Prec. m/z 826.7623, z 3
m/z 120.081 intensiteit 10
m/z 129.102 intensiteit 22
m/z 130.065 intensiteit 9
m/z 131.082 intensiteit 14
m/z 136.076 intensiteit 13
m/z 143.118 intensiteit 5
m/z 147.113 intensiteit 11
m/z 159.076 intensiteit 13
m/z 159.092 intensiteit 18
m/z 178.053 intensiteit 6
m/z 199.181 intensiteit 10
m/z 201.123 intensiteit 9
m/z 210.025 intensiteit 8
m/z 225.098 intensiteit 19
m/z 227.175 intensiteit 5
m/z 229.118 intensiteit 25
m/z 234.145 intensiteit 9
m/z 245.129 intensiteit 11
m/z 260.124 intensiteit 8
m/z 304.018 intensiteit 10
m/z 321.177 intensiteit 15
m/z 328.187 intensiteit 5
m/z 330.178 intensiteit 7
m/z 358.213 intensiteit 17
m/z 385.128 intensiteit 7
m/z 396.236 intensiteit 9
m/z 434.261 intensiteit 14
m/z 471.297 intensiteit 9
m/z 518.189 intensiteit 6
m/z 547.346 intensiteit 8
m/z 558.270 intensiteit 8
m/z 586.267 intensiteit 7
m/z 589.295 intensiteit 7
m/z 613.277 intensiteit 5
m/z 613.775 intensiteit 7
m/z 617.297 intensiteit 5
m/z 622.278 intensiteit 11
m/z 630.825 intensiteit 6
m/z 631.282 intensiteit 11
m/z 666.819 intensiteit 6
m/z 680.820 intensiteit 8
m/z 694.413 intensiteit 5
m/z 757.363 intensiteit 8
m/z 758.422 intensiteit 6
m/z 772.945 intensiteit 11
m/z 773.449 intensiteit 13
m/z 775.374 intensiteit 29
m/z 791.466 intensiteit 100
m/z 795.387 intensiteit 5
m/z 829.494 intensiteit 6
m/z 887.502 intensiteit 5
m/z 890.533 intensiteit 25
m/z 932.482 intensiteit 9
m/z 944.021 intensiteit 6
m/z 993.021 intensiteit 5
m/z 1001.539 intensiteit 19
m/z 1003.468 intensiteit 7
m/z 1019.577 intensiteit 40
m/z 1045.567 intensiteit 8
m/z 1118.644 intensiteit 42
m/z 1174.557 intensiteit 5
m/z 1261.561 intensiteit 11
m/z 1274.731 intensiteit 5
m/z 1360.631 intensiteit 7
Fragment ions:
m/z 120.081: imm. F
m/z 129.102: y1-H2O
m/z 131.082: a2
m/z 147.113: y1
m/z 159.076: b2
m/z 159.092: imm. W
m/z 199.181: int. LL-CO
m/z 201.123: int. LS
m/z 227.175: int. LL
m/z 229.118: int. VE
m/z 234.145: y2
m/z 245.129: int. PF
m/z 260.124: b3
m/z 321.177: y3
m/z 328.187: int. VVE
m/z 330.178: int. SNK
m/z 358.213: int. PFL
m/z 396.236: y7++
m/z 434.261: y4
m/z 471.297: int. PFLL
m/z 547.346: y5
m/z 589.295: b6
m/z 622.278: b13-H2O++
m/z 631.282: b13++
m/z 680.820: b14++
m/z 694.413: y6
m/z 757.363: b7-H2O
m/z 773.449: y7-H2O
m/z 775.374: b7
m/z 791.466: y7
m/z 890.533: y8
m/z 1003.468: b9
m/z 1019.577: y9
m/z 1118.644: y10
m/z 1261.561: b13
m/z 1274.731: y12
m/z 1360.631: b14
Peptide candidates:
1) SATSNKWPMGGSGVVEVPFLLSSK - confident
Calculated monoisotopic mass: 2477.2624 Da
Error: +1.1 ppm
Share of listed intensity explained: 74%
Backbone bonds with an ion: 17 of 23
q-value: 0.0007
Protein match: Astacin-like metalloendopeptidase (ASTL, Q6HA08)
Residues: 88-111
Protein's organism: Homo sapiens
Precursor neutral mass: 2477.265 Da
Residues whose order the peaks leave open: S1-A2, S4-K6, P8-M9, G10-S12

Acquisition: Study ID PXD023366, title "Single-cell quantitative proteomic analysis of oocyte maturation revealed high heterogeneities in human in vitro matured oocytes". The biological source of the sample is Homo sapiens. Conditions of this sample: material: oocyte (single cell); time: germinal vesicle stage; treatment: none (immature). The digest was prepared with trypsin. Instrument used: Q Exactive HF. Fragmentation used: HCD.